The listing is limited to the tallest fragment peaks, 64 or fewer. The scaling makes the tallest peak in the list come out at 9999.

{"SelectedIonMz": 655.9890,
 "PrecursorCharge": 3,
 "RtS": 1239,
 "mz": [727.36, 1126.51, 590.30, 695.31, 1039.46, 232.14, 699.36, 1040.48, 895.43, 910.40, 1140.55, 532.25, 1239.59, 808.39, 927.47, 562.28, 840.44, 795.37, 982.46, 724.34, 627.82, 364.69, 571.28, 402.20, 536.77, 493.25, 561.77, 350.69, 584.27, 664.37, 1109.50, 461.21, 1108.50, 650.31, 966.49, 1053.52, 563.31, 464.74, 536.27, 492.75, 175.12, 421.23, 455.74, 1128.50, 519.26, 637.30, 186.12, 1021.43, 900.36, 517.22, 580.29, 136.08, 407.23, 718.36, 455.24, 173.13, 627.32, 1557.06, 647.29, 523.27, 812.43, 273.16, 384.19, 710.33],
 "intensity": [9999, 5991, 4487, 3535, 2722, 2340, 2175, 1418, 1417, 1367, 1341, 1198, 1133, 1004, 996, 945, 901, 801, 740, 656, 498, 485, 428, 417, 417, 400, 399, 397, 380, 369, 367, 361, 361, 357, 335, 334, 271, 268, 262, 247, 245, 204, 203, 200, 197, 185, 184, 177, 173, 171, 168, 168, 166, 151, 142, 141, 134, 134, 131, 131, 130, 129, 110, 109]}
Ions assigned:
- Imm-Y, 136.08
- y1, 175.12
- y2, 232.14
- b8-H2O++, 455.24
- y4, 461.21
- b9++, 492.75
- b4, 519.26
- y5, 532.25
- b10++, 536.27
- b5, 590.30
- b12-H2O++, 627.32
- prec-NH3+++, 650.31
- y6, 695.31
- a6, 699.36
- b6-NH3, 710.33
- y14++, 724.34
- b6, 727.36
- y7, 808.39
- b7, 840.44
- y8, 895.43
- b8, 927.47
- b9-H2O, 966.49
- y9, 982.46
- y10, 1039.46
- b10-H2O, 1053.52
- y11-H2O, 1108.50
- y11-H2O isotope, 1109.50
- y11, 1126.51
- b11-H2O, 1140.55
- y12, 1239.59
Call: RFQSAHISGSSIYANDGR
Reliability: very strong
Mods: none; Calculated mass: 1964.9453 Da; Precursor mass error: -0.1 ppm; Taxon: Sordaria macrospora; Residues whose order the peaks leave open: R1-S4, N15-D16

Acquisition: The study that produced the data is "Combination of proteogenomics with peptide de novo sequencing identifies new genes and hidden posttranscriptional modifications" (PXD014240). Origin (species): Sordaria macrospora. Recorded for this sample: strain: R19027 (wild type); genotype: wild type; genome: PRJNA391581; material: mycelium; time: 7 days; medium: BMM liquid medium; method: trypsin digestion, pH 8. Cleavage enzyme: trypsin.